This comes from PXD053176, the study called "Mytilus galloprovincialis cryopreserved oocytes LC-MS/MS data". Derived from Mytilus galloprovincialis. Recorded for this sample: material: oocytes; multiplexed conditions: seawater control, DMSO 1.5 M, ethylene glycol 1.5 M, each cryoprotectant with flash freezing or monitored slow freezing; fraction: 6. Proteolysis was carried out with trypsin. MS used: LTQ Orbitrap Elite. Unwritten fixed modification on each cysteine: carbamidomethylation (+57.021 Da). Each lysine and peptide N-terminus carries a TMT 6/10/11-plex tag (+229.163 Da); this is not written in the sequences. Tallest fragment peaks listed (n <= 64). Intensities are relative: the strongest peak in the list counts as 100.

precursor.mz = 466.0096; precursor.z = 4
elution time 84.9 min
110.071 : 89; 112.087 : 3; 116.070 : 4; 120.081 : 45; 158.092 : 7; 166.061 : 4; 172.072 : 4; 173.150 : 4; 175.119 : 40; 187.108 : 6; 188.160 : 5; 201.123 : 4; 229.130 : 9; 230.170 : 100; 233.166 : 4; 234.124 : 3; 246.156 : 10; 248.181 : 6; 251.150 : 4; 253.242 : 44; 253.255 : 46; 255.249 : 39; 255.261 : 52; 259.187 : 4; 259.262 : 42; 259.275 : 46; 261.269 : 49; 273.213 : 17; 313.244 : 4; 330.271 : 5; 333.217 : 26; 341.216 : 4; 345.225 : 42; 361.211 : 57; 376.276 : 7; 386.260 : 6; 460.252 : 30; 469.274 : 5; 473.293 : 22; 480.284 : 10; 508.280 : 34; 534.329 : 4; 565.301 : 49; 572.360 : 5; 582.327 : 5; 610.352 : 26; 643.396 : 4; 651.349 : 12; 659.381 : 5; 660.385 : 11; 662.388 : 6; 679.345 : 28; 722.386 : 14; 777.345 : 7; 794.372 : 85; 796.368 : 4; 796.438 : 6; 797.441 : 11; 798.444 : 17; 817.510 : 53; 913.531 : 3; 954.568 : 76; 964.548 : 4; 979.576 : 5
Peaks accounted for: 175.119 y1, 246.156 y2, 345.225 y3, 460.252 y4, 817.510 y5, 954.568 y6, 534.329 y7++, 361.211 b1, 508.280 b2, 565.301 b3, 679.345 b4, 794.372 b5, 158.092 y1-NH3, 229.130 y2-NH3, 469.274 y6-NH3++, 777.345 b5-NH3, 333.217 a1, 480.284 a2, 651.349 a4, 172.072 internal-GN, 251.150 internal-IH, 473.293 internal-KD, 572.360 internal-KDV, 610.352 internal-HKD, 643.396 internal-KDVA, 110.071 imm. H, 112.087 imm. R-NH3, 120.081 imm. F, 230.170 intact tag
What it could be:
1. MFGNDIHKDVAR (0.99)
PTMs: only the fixed ones | Theoretical neutral mass: 1860.0082 Da | Precursor mass error: +0.6 ppm | Bonds covered: 11 of 11 | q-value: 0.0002 | Protein match: Uncharacterized protein (MGAL_10B050023, A0A8B6FTQ7) | Location: 1-12 | Species: Mytilus galloprovincialis | Stretches of unproven order: none